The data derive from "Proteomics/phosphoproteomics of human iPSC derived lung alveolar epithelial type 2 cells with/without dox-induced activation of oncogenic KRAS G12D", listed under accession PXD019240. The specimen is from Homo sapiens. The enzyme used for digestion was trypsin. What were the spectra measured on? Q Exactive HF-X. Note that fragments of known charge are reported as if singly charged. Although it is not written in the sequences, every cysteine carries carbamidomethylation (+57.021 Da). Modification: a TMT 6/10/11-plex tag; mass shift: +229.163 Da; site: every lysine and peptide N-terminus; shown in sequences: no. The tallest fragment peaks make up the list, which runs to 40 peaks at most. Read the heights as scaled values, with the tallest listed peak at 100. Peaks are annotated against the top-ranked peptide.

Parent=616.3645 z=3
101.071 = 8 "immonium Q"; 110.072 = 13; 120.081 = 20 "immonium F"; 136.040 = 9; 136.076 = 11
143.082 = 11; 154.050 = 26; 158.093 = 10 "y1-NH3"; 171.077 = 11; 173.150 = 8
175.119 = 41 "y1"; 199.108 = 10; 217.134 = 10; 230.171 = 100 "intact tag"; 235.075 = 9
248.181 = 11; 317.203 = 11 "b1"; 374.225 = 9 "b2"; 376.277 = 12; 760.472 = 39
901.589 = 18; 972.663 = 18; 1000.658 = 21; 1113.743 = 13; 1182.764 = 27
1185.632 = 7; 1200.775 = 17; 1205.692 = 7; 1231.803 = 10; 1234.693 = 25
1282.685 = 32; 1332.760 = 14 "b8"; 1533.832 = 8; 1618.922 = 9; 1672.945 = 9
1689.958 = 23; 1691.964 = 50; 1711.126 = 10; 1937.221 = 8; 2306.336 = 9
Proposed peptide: SGPFEEKVIQVR (0.90)
Formula: C78[13C]8H141N19[15N]2O23
Precursor mass error: -0.1 ppm
Intensity explained: 30%
Cleavages seen: 4 of 11
From protein: Large ribosomal subunit protein uL2m (MRPL2, Q5T653)
Protein's organism: Homo sapiens